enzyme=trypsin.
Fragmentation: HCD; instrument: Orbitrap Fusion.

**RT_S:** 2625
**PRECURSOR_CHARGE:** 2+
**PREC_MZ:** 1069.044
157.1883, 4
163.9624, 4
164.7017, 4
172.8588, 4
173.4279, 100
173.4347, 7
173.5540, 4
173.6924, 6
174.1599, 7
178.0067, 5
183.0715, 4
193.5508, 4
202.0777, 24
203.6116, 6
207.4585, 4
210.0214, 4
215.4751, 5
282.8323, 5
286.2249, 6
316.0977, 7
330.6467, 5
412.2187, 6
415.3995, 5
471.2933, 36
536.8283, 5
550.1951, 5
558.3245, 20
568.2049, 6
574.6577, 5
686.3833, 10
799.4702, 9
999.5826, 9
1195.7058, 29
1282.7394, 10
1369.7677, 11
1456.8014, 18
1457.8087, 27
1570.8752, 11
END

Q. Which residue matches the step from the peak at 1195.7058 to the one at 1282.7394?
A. A difference of 87.0336 is observed; it matches serine (S), residue mass 87.0320.

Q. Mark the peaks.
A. y4 = 471.2933, y5 +S = 558.3245, y6 +Q = 686.3833, y7 +I = 799.4702, y9 +SL = 999.5826, y11 +PV = 1195.7058, y12 +S = 1282.7394, y13 +S = 1369.7677, y14 +S = 1456.8014, b5 = 568.2049, b3-H2O = 316.0977, b5-H2O = 550.1951, internal-SPQV = 412.2187, y14 M+1 = 1457.8087

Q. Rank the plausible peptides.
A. MSDSFLSSSPVSLIQSPQVK
How sure: 99%